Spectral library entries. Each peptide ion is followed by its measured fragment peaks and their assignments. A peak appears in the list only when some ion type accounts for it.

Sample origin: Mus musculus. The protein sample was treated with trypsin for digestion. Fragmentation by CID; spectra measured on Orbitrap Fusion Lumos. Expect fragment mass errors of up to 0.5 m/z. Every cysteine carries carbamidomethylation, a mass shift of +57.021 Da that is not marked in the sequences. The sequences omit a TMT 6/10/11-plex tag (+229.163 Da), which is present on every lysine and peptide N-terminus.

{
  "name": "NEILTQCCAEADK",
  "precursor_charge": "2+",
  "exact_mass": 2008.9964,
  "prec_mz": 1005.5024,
  "data": [[344.21, 0.101, "b1"], [376.27, 0.614, "y1"], [445.32, 0.184, "a2"], [473.27, 0.595, "b2"], [491.31, 0.122, "y2"], [558.40, 0.098, "a3"], [562.38, 0.305, "y3"], [586.39, 0.617, "b3"], [691.38, 0.114, "y4"], [699.52, 0.583, "b4"], [700.49, 0.076, "b4 iso1"], [762.42, 0.111, "y5"], [782.50, 0.118, "b5-H2O"], [800.48, 0.278, "b5"], [910.53, 0.147, "b6-H2O"], [922.49, 0.223, "y6"], [928.59, 0.383, "b6"], [996.83, 0.177, "prec-H2O^2"], [1065.53, 0.083, "y7-NH3"], [1082.50, 0.476, "y7"], [1083.43, 0.096, "y7 iso1"], [1088.55, 0.139, "b7"], [1192.51, 0.071, "y8-H2O"], [1193.54, 0.181, "y8-NH3"], [1210.58, 0.357, "y8"], [1211.58, 0.083, "y8 iso1"], [1248.59, 0.113, "b8"], [1311.60, 1.000, "y9"], [1312.61, 0.182, "y9 iso1"], [1319.62, 0.145, "b9"], [1424.70, 0.792, "y10"], [1425.70, 0.191, "y10 iso1"], [1448.65, 0.390, "b10"], [1449.63, 0.106, "b10 iso1"], [1519.65, 0.171, "b11"], [1537.74, 0.338, "y11"], [1538.75, 0.080, "y11 iso1"], [1617.76, 0.122, "b12-NH3"], [1634.72, 0.960, "b12"], [1635.74, 0.271, "b12 iso1"], [1666.80, 0.106, "y12"]]
}
Certainty: very strong, 99%

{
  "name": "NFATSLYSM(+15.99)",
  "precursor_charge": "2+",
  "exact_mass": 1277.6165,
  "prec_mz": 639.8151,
  "data": [[253.08, 0.393, "y2"], [398.15, 0.070, "y3-H2O"], [416.12, 0.362, "y3"], [417.04, 0.060, "y3 iso1"], [463.38, 0.043, "a2"], [473.21, 0.090, "b2-H2O"], [529.26, 0.089, "y4"], [562.27, 0.137, "b3"], [616.31, 0.136, "y5"], [617.40, 0.067, "y5 iso1"], [630.92, 0.799, "prec-H2O^2"], [663.36, 0.134, "b4"], [717.31, 0.084, "y6"], [750.36, 0.108, "b5"], [845.47, 0.063, "b6-H2O"], [863.49, 0.642, "b6"], [864.49, 0.195, "b6 iso1"], [1026.53, 1.000, "b7"], [1027.53, 0.263, "b7 iso1"], [1113.56, 0.273, "b8"], [1114.50, 0.093, "b8 iso1"]]
}
Certainty: very strong, 99%